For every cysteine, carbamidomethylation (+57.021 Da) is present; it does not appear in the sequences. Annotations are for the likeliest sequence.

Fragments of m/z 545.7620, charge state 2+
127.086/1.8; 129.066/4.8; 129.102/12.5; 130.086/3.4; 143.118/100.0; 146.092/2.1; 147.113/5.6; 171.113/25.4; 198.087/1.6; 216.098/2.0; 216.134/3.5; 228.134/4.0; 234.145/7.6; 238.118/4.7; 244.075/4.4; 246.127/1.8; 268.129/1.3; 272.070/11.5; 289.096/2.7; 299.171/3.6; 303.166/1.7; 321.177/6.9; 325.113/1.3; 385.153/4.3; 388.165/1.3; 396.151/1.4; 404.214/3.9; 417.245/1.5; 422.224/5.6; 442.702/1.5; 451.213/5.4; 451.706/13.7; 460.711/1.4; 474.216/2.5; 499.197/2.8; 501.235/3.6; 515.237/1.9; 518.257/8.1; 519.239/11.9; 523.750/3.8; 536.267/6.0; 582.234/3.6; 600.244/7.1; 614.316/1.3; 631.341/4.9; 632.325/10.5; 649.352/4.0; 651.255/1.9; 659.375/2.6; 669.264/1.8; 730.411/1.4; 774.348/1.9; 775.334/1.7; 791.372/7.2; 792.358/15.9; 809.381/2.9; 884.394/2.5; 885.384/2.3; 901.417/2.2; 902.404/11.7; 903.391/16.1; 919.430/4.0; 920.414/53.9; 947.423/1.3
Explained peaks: none made
Plausible peptides: unknown
Neutral mass: 1089.509 Da

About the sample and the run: The enzyme used for digestion was trypsin. Instrument and fragmentation method: Orbitrap Exploris 480, HCD.